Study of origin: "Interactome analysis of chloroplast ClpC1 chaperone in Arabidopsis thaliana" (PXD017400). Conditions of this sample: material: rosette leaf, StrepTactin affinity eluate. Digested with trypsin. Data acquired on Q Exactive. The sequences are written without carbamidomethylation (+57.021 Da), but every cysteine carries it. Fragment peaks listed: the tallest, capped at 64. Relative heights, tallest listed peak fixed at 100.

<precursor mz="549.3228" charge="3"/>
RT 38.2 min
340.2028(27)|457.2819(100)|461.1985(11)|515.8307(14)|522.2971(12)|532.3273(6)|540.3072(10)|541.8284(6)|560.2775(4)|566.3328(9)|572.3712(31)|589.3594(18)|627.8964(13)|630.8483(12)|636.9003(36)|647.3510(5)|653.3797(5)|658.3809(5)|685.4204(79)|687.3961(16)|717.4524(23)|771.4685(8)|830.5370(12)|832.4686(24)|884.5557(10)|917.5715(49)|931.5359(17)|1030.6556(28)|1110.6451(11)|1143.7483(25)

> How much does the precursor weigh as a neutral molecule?
Evaluating 3 × (m/z − 1.00728) gives 1644.947 Da.

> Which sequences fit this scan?
EFPELLSIKESLIK
Match probability: 0.99
Could also be: n/a

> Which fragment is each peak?
457.2819 = y(12) 3+, 515.8307 = y(9) 2+, 540.3072 = int PELLS, 572.3712 = y(10) 2+, 589.3594 = y(5), 627.8964 = y(11)-H2O 2+, 636.9003 = y(11) 2+, 685.4204 = y(12) 2+, 717.4524 = y(6), 830.5370 = y(7), 917.5715 = y(8), 1030.6556 = y(9), 1143.7483 = y(10)
Probably mixed in: SSVLESIVGKDFLPR, 3+, precursor 549.65. Ions: 532.3273 = y(4), 647.3510 = y(5), 832.4686 = y(7), 931.5359 = y(8)